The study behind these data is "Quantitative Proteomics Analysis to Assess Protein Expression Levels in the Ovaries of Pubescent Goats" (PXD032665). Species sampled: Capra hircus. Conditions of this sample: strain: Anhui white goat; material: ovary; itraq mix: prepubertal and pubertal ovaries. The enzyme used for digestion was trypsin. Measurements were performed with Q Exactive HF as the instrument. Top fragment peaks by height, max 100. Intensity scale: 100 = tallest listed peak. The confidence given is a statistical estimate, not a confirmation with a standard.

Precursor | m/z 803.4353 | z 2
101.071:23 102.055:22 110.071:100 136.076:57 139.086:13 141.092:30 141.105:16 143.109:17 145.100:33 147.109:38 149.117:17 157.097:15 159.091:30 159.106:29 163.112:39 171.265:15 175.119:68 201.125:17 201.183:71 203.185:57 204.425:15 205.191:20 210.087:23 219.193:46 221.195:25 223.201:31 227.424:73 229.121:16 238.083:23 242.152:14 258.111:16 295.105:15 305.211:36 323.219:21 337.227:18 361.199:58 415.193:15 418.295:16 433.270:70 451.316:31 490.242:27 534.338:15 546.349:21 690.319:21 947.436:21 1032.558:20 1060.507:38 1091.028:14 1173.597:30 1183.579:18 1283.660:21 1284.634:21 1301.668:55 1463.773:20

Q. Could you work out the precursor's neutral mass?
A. By the relation M = (m/z − 1.00728) × 2, M is 1604.856 Da.

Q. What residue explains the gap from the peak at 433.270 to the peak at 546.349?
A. The spacing comes out at 113.079. That corresponds to leucine or isoleucine (L/I), residue mass 113.084.

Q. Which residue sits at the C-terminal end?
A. R = arginine.

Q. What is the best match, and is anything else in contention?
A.
  [+304.2054]-QLLQEAEEWR (high)

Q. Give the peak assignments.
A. y1 +R = 175.119 | y2 +W = 361.199 | y3 +E = 490.242 | y5 +AE = 690.319 | y7 +QE = 947.436 | y8 +L = 1060.507 | y9 +L = 1173.597 | b1 +[+304.2054]-Q = 433.270 | b2 +L = 546.349 | Q immonium = 101.071 | E immonium = 102.055 | W immonium = 159.091 | intact tag = 305.211

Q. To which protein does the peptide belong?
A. Melanoma inhibitory activity protein 2 (CTAGE5, A0A452E494), residues 836 to 845 (shared; other genes: 5).